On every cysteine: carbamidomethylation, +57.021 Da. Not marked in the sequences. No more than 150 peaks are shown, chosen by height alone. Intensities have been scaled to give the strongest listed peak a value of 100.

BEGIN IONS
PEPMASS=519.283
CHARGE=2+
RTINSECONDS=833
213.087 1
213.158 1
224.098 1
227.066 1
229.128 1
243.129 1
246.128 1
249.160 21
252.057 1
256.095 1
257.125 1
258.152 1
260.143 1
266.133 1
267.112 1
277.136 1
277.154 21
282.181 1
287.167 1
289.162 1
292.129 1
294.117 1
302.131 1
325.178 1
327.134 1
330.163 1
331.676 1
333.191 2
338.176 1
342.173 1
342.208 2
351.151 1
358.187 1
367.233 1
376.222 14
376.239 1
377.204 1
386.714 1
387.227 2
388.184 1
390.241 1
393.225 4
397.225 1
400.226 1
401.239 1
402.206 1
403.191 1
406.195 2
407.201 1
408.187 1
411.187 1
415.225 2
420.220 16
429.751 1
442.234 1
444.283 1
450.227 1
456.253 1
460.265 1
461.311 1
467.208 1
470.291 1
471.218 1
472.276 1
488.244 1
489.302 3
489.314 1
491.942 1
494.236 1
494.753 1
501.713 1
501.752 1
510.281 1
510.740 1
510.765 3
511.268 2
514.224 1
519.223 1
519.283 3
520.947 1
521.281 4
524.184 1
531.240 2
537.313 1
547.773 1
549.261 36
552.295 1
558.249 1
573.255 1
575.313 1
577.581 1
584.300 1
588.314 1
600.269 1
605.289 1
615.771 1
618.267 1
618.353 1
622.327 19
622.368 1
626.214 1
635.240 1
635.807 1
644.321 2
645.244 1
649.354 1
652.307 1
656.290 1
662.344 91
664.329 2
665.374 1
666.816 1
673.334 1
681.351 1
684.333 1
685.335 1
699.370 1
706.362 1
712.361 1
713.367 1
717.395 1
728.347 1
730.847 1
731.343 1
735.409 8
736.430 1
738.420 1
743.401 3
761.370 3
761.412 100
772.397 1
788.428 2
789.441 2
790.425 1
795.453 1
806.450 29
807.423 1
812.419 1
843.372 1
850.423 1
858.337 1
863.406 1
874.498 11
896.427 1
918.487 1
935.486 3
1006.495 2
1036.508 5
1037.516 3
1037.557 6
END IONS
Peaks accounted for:
y3	333.191
y4	420.220
y5	549.261
y6	662.344
y6++	331.676
y7	761.412
y8	874.498
b2	277.154
b3	376.222
b4	489.302
b5	618.353
y2-H2O	258.152
y4-H2O	402.206
y4-NH3	403.191
y7-H2O	743.401
a2	249.160
a4	461.311
precursor-H2O++	510.281
precursor-NH3++	510.765
precursor++	519.283
precursor	1037.557
internal LV	213.158
internal LES	330.163
precursor-NH3++ isotope	511.268
Suggested sequence: YLVLESGTR
Assignment confidence: 99%
Modifications: none
Molecular formula: C46H76N12O15
Calculated mass: 1036.5553 Da
Explained intensity: 66%
Bonds covered: 6 of 8
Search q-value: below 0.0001
Taxon: Saccharomyces cerevisiae
Measured neutral mass: 1036.551 Da
Order taken from the database: G7-R9

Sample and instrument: Derived from Saccharomyces cerevisiae. Digest: trypsin. MS instrument: timsTOF Pro.